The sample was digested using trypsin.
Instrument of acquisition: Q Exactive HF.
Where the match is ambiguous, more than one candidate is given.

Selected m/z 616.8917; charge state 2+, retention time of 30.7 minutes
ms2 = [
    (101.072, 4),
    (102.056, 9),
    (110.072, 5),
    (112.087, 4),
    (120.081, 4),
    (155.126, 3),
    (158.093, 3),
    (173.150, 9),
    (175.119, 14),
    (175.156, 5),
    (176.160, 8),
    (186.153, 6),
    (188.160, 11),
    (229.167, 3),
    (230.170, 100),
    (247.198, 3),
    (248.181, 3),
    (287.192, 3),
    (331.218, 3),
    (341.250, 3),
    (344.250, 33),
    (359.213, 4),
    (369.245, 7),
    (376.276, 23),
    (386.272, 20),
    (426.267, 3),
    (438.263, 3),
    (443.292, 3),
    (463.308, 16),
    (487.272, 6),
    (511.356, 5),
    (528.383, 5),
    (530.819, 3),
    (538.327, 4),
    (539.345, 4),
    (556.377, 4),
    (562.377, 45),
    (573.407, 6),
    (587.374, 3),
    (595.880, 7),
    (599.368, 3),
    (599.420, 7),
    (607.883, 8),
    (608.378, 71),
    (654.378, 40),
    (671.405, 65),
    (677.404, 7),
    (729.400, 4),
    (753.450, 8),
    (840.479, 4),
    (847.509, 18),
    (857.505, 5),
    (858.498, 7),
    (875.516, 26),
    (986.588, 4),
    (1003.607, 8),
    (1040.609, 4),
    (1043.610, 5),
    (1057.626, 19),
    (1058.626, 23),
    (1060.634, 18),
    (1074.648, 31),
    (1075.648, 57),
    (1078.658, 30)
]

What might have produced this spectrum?
* (+229.16)-RGLDVSK(+229.16), 0.85
* (+229.16)-RGIDVSK(+229.16), 0.15
The sequence fits with Ile and with Leu.

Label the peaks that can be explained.
230.170 = whole tag; 608.378 = precursor-NH3²⁺; 671.405 = b4; 562.377 = y3; 654.378 = b4-NH3; 376.276 = y1; 386.272 = b1; 847.509 = y6; 463.308 = y2; 607.883 = precursor-H2O²⁺; 753.450 = b5-NH3; 677.404 = y4; 857.505 = b6; 528.383 = a3; 556.377 = b3; 840.479 = b6-NH3; 539.345 = b3-NH3; 112.087 = imm. R-NH3; 443.292 = b2; 426.267 = b2-NH3